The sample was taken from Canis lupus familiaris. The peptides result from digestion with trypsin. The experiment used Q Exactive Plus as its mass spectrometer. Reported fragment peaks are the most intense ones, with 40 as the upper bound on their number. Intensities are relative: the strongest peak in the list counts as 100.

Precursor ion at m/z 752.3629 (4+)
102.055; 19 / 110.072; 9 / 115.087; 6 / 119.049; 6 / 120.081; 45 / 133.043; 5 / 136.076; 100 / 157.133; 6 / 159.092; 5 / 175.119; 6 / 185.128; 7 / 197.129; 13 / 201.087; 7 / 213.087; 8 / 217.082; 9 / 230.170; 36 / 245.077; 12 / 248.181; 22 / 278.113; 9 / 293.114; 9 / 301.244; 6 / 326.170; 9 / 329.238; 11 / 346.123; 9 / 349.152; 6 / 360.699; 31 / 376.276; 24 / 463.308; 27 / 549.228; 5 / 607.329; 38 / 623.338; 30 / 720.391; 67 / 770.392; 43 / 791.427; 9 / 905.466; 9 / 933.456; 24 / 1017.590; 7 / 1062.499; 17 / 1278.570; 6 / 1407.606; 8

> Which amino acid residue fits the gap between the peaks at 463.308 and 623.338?
Gap: 160.030 | Match: cysteine (C) with carbamidomethylation | Residue mass: 160.031

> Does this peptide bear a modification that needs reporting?
Yes, the following: a TMT 6/10/11-plex tag on the N-terminus, carbamidomethylation on C19 and a TMT 6/10/11-plex tag on K21.

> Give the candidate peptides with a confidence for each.
(+229.16)-VYDYYETDEFAIAEYNAPC(+57.02)SK(+229.16) (99%)

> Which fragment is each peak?
376.276,y1
463.308,y2
623.338,y3
720.391,y4
360.699,y4^2
791.427,y5
905.466,y6
329.238,b1
607.329,b3
770.392,b4
933.456,b5
1062.499,b6
1278.570,b8
1407.606,b9
301.244,a1
157.133,int(AI-CO)
185.128,int(AI)
201.087,int(AE)
217.082,int(TD)
245.077,int(DE)
278.113,int(YN)
293.114,int(YE)
346.123,int(ETD)
349.152,int(YNA)
102.055,immonium E
120.081,immonium F
133.043,immonium C(cam)
136.076,immonium Y
230.170,whole tag

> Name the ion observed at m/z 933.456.
m/z 933.456 is identified as b5, representing the first 5 residues (VYDYY), charge 1+.

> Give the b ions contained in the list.
b1, b3, b4, b5, b6, b8 and b9.

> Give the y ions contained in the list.
y1, y2, y3, y4, y5 and y6.